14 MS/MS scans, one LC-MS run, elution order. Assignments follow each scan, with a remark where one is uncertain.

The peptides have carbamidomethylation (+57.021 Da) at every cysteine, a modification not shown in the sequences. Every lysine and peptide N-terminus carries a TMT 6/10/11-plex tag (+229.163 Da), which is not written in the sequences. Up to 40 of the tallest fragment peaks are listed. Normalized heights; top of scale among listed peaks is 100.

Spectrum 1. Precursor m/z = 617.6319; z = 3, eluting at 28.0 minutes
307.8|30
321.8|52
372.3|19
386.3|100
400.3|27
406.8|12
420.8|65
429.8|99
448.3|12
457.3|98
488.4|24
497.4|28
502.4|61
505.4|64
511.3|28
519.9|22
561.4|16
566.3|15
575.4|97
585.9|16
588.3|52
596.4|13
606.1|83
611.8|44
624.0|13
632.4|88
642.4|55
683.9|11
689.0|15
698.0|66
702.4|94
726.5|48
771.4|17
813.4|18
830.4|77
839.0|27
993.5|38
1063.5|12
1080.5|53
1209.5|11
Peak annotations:
y3	400.3
y4	457.3
y5	588.3
y6	702.4
y7	830.4
y8	993.5
y8^2	497.4
y9	1080.5
y10	1209.5
b2	448.3
b3	505.4
b4	642.4
b4^2	321.8
b5	771.4
b5^2	386.3
b6^2	429.8
b7^2	511.3
b8^2	575.4
b9^2	632.4
b10^2	698.0
b11^2	726.5
b13^2	839.0
y7-17	813.4
y9-17	1063.5
y10-18^2	596.4
b7-18^2	502.4
b8-18^2	566.3
b10-18^2	689.0
prec-18^3	611.8
Candidate: FAGHESYQNMGPQR
Confidence: confident
Competing matches: none found
Modifications: only the fixed ones; Error: +0.3 ppm; Protein: Zinc finger protein 638 (ZNF638, Q14966); Protein's organism: Homo sapiens; Precursor neutral mass: 1849.874 Da

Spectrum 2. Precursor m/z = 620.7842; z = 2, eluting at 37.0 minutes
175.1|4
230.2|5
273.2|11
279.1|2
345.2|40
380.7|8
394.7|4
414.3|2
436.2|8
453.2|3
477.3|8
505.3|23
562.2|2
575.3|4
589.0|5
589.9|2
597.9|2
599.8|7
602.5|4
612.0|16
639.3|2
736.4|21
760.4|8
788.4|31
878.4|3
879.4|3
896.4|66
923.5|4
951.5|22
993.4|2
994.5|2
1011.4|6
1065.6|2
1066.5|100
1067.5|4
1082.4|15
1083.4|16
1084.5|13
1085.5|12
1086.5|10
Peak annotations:
y1	175.1
y3	453.2
y4	639.3
y5	736.4
y6	896.4
b1	345.2
b2	505.3
b3	602.5
b4	788.4
b5	951.5
b6	1066.5
y2-17	273.2
y3-17	436.2
y6-18	878.4
y6-17	879.4
a2	477.3
a4	760.4
a5	923.5
prec-18^2	612.0
b6+i	1067.5
Candidate: DCPWYDR
Confidence: confident
Competing matches: none found
Modifications: only the fixed ones; Error: -0.6 ppm; Protein: Cleavage and polyadenylation specificity factor subunit 4 (CPSF4, O95639); Protein's organism: Homo sapiens; Precursor neutral mass: 1239.554 Da

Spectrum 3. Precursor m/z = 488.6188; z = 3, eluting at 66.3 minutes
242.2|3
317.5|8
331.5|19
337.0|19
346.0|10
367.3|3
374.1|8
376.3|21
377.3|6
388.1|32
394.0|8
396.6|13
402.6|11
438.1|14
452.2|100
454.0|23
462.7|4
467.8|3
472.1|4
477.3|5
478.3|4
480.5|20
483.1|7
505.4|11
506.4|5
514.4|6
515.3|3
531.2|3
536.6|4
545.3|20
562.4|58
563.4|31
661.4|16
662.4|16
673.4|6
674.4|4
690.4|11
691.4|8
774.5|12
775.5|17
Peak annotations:
y1	376.3
y2	505.4
y3	562.4
y4	690.4
y4^2	346.0
y5^2	402.6
b1	367.3
b2	514.4
b3	661.4
b3^2	331.5
b4	774.5
b4^2	388.1
b5^2	452.2
b6^2	480.5
y4-17	673.4
b7^2 or y3-17	545.3
y1+i	377.3
Candidate: HFFLQGEK
Confidence: confident
Competing matches: none found
Modifications: only the fixed ones; Error: +0.5 ppm; Protein: U3 small nucleolar RNA-associated protein 25 homolog (UTP25, Q68CQ4); Protein's organism: Homo sapiens; Precursor neutral mass: 1462.835 Da

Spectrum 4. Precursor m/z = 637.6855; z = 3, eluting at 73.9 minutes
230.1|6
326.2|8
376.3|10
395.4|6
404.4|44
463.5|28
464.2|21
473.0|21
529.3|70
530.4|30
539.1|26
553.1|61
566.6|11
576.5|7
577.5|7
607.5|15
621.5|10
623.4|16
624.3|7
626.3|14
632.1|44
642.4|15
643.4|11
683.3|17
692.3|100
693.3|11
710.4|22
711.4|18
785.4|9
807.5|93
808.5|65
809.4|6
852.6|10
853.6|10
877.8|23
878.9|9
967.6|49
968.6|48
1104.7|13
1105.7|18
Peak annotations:
y1	376.3
y2	463.5
y3	623.4
y4	710.4
y5	807.5
y5^2	404.4
y6^2	473.0
y10^2	692.3
b3	529.3
b4	642.4
b6	852.6
b7	967.6
b8	1104.7
b8^2	553.1
y5-18^2	395.4
prec-18^3	632.1
y3+i	624.3
Candidate: IADIPIDHPSCSK
Confidence: confident
Competing matches: none found
Modifications: only the fixed ones; Error: +0.5 ppm; Protein: Smad nuclear-interacting protein 1 (SNIP1, Q8TAD8); Protein's organism: Homo sapiens; Precursor neutral mass: 1910.035 Da

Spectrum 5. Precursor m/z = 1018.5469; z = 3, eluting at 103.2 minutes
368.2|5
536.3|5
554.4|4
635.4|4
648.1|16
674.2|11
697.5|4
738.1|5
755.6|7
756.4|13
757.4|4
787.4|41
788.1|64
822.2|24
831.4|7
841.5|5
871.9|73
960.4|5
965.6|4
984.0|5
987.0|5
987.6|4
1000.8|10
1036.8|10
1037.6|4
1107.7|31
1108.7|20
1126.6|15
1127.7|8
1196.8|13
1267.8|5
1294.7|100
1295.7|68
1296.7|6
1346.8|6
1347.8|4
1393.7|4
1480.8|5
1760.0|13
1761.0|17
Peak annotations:
y7	756.4
y11	1126.6
y13	1294.7
y13^2	648.1
y14	1393.7
y14^2	697.5
y15	1480.8
b5	755.6
b7	965.6
b9	1107.7
b9^2	554.4
b12	1346.8
b12^2	674.2
b13^2	738.1
b14^2	787.4
b16	1760.0
y18-18	1761.0
y21-18^2	1000.8
b15-18^2	822.2
b16-18^2	871.9
b8 or y22-17^2	1036.8
y7+i	757.4
b9+i	1108.7
y11+i	1127.7
y13+i	1295.7
b12+i	1347.8
Candidate: TQQPAPLAAPAAQVSVPAPSGEPQASTPR
Confidence: probable
Competing matches: none found
Modifications: only the fixed ones; Error: +1.4 ppm; Protein: AP-4 complex accessory subunit RUSC2 (RUSC2, Q8N2Y8); Protein's organism: Homo sapiens; Precursor neutral mass: 3052.619 Da

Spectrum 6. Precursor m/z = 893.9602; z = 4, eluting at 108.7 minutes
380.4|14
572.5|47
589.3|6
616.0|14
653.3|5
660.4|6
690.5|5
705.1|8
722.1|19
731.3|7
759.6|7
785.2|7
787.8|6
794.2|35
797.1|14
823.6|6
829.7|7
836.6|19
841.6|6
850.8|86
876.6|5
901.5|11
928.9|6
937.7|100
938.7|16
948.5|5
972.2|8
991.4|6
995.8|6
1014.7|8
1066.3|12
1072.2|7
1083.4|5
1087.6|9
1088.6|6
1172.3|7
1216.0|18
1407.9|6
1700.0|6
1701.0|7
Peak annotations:
y7	589.3
y8	660.4
y9	731.3
y11	901.5
y12	1087.6
y15^2	705.1
y17^2	797.1
y20^2	937.7
y23^2	1066.3
y25^2	1172.3
y26^2	1216.0
y30^2	1407.9
b3	759.6
b3^2	380.4
b7^2	572.5
b8^2	616.0
b10^2	722.1
b12^2	794.2
b13	1700.0
b13^2	850.8
b16^2	991.4
b18^2	1083.4
b27^3	1014.7
y12+i	1088.6
b13+i	1701.0
Candidate: KGDGVLDSPDSGLPPSPSPSHWGLAAGGGGGER
Confidence: probable
Competing matches: none found
Modifications: only the fixed ones; Error: +1.6 ppm; Protein: Refilin-B (RFLNB, Q8N5W9); Protein's organism: Homo sapiens; Precursor neutral mass: 3571.812 Da

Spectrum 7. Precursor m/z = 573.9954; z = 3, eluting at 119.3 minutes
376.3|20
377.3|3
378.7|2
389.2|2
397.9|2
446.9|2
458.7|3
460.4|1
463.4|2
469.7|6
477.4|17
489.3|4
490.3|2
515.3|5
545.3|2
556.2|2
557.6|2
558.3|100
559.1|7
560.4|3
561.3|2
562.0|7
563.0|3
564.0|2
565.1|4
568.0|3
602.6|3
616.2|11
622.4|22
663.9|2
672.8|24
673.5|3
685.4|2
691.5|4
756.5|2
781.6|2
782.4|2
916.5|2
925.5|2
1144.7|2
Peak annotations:
y1	376.3
y2	477.4
y4	691.5
b4	556.2
b5	685.4
b6	756.5
b7	916.5
b7^2	458.7
b8^2	515.3
b9	1144.7
b10^2	622.4
b11^2	672.8
y3-18	558.3
y1+i	377.3
Candidate: AAALEACLDVTK
Confidence: confident
Competing matches: none found
Modifications: only the fixed ones; Error: +0.1 ppm; Protein: Nuclear speckle splicing regulatory protein 1 (NSRP1, Q9H0G5); Protein's organism: Homo sapiens; Precursor neutral mass: 1718.964 Da

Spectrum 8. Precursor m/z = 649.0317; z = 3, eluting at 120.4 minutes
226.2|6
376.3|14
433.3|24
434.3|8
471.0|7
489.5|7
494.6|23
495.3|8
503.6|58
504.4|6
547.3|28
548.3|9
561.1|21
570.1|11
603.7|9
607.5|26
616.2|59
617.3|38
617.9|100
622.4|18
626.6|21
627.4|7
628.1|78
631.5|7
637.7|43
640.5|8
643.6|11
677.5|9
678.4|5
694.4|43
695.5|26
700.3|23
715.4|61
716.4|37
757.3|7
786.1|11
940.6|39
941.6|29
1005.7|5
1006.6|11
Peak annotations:
y1	376.3
y2	433.3
y3	547.3
y4	694.4
y7	1005.7
y7^2	503.6
y9^2	616.2
b5	715.4
b7	940.6
b7^2	471.0
b9^2	570.1
b10^2	626.6
b11^2	700.3
y4-17	677.5
b9-18^2	561.1
y2+i	434.3
y3+i	548.3
y4-17+i	678.4
b5+i	716.4
b7+i	941.6
Candidate: AGEDIPQPTIFNGK
Confidence: probable
Competing matches: none found
Modifications: only the fixed ones; Error: +0.5 ppm; Protein: Chromatin-remodeling ATPase INO80 (INO80, Q9ULG1); Protein's organism: Homo sapiens; Precursor neutral mass: 1944.073 Da

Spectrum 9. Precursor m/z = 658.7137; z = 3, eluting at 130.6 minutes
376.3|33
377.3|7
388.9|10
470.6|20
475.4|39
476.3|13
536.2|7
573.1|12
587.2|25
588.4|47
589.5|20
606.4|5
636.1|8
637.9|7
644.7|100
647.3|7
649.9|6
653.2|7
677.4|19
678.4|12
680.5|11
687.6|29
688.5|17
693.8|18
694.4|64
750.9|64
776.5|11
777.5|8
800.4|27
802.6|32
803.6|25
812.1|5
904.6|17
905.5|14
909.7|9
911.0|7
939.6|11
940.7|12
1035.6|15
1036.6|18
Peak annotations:
y1	376.3
y2	475.4
y3	588.4
y4	687.6
y5	802.6
y6	939.6
y6^2	470.6
b4	606.4
b5	677.4
b6	776.5
b6^2	388.9
b7	904.6
b8	1035.6
b9^2	587.2
b10^2	644.7
b11^2	693.8
b12^2	750.9
b13^2	800.4
y1+i	377.3
y2+i	476.3
y3+i	589.5
Candidate: AFSAAVQMHDVLVK
Confidence: confident
Competing matches: none found
Modifications: only the fixed ones; Error: +0.9 ppm; Protein: Transformation/transcription domain-associated protein (TRRAP, Q9Y4A5); Protein's organism: Homo sapiens; Precursor neutral mass: 1973.119 Da

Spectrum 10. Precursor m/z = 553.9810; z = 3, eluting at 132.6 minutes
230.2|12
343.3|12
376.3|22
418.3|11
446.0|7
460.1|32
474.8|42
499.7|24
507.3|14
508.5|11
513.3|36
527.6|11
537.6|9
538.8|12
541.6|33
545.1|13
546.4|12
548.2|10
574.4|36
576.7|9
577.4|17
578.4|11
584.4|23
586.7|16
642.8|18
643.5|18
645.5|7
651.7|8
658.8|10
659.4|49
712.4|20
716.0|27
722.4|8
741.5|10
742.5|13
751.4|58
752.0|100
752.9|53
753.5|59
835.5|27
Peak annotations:
y4	513.3
y5	584.4
y6	712.4
y11^2	658.8
b4	722.4
b5	835.5
b6^2	474.8
b7^2	538.8
b8^2	574.4
a2	446.0
prec-18^3	548.2
Candidate: DETFLLQAPLQR
Confidence: probable
Competing matches: none found
Modifications: only the fixed ones; Error: +1.0 ppm; Protein: Transcription initiation factor TFIID subunit 4 (TAF4, O00268); Protein's organism: Homo sapiens; Precursor neutral mass: 1658.921 Da

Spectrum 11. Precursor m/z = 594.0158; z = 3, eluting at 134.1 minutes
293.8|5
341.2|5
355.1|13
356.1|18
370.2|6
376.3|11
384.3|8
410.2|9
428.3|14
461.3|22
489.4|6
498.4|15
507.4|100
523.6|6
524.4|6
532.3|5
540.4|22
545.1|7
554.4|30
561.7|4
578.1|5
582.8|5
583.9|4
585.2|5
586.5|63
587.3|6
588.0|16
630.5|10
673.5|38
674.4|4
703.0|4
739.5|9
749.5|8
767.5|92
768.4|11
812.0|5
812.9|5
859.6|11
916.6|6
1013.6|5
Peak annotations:
y1	376.3
y2	489.4
y3	586.5
y3^2	293.8
y4	673.5
y5	859.6
y6	916.6
y7	1013.6
y7^2	507.4
b3	630.5
b4	767.5
b6^2	461.3
b7^2	554.4
b10^2	703.0
y7-18^2	498.4
b4-18	749.5
a4	739.5
prec-18^3	588.0
y3+i	587.3
y4+i	674.4
b4+i	768.4
Candidate: IWTHPGWSPLK
Confidence: confident
Competing matches: none found
Modifications: only the fixed ones; Error: +1.0 ppm; Protein: U4/U6 small nuclear ribonucleoprotein Prp4 (PRPF4, O43172); Protein's organism: Homo sapiens; Precursor neutral mass: 1779.026 Da

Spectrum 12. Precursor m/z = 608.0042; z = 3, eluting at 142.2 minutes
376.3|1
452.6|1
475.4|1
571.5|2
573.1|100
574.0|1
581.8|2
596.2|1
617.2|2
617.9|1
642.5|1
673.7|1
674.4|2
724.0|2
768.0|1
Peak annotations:
b4-18	674.4
b9-18^2	581.8
Candidate: DYALNTDSAAGLLIR
Confidence: possible
Competing matches: none found
Precursor neutral mass: 1820.991 Da

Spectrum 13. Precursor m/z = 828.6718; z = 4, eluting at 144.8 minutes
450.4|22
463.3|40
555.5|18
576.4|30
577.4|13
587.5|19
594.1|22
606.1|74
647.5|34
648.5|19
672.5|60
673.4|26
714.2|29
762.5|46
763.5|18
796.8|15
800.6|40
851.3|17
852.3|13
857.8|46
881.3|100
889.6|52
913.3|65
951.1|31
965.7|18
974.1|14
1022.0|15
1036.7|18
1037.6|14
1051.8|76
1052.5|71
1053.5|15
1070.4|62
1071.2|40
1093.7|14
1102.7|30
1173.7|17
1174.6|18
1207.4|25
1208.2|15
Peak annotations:
y2	463.3
y3	576.4
y4	647.5
y5	762.5
y6^2	450.4
y8^2	555.5
y9^2	606.1
y17^2	1022.0
y18^2	1070.4
b4	672.5
b7	1036.7
b8	1173.7
b8^2	587.5
b15^2	965.7
b17^2	1051.8
b20^2	1207.4
y14^2 or b13^2	857.8
y3+i	577.4
y4+i	648.5
b4+i	673.4
y5+i	763.5
b7+i	1037.6
Candidate: TLLDFGCHPSLQDSEGDTPLHDAISK
Confidence: confident
Competing matches: none found
Modifications: only the fixed ones; Error: +1.1 ppm; Protein: E3 ubiquitin-protein ligase MIB1 (MIB1, Q86YT6); Protein's organism: Homo sapiens; Precursor neutral mass: 3310.658 Da

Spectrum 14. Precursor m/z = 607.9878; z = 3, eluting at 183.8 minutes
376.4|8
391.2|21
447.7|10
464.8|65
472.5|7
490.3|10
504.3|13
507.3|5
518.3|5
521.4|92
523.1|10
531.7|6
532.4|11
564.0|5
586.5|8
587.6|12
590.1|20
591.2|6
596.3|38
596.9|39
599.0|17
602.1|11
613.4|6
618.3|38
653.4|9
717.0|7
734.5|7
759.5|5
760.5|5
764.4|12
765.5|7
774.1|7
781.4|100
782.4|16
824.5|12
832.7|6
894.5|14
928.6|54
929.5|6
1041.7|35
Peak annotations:
y4	504.3
y5	618.3
y6	781.4
y6^2	391.2
y7	894.5
y7^2	447.7
b2	490.3
b3	653.4
b5	928.6
b5^2	464.8
b9^2	717.0
b10^2	774.1
b11^2	824.5
y8^2 or b6^2	521.4
y6-17 or b4-17	764.4
b6 or y8	1041.7
prec-18^3	602.1
y6+i	782.4
b5+i	929.5
Candidate: IFYQFLYNNNTR
Confidence: confident
Competing matches: none found
Modifications: only the fixed ones; Error: +0.2 ppm; Protein: Polycomb protein SUZ12 (SUZ12, Q15022); Protein's organism: Homo sapiens; Precursor neutral mass: 1820.942 Da

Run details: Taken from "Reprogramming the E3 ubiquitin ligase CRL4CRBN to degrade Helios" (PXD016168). The biological source of the sample is Homo sapiens. Recorded for this sample: run type: fraction series; strain: Jurkat; material: cells; health: T-cell acute lymphoblastic leukemia cell line; time: 4 hours; tmt channels: vehicle (DMSO) x3, ALV1 1 µM, ALV2 1 µM; fraction: 10. Digest: trypsin. Spectra were acquired by CID fragmentation; the instrument was Orbitrap Fusion Lumos. Low-resolution MS/MS; allow 0.5 m/z on fragment masses.